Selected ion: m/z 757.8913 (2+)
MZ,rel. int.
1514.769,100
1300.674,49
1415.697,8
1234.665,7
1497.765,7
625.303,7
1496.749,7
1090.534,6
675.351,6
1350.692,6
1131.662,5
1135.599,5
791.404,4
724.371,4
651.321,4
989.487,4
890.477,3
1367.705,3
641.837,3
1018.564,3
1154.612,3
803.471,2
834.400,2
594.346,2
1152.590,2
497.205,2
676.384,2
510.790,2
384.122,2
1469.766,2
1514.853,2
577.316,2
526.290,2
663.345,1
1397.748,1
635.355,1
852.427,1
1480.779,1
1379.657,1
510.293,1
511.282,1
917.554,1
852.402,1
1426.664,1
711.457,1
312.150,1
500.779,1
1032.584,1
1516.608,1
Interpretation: VDPLTHQVKICDF (prob. 50%) or VDPLTHQVKLCDF (prob. 50%)
These differ only by I and L, which have the same mass.
Precursor neutral mass: 1513.768 Da
Assignments, taking the likeliest candidate:
312.150 b3
384.122 y3
497.205 y4
500.779 b9-H2O++
526.290 b5
625.303 y5
635.355 a6
641.837 y11-H2O++
663.345 b6
675.351 b12++
724.371 y6
791.404 b7
852.427 y7
890.477 b8
989.487 y8
1018.564 b9
1090.534 y9
1131.662 b10
1234.665 b11
1300.674 y11
1415.697 y12
1514.769 precursor

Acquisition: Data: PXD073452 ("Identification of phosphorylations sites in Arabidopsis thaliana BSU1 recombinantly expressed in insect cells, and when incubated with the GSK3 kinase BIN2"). The origin of the sample is Arabidopsis thaliana. Digestion: chymotrypsin.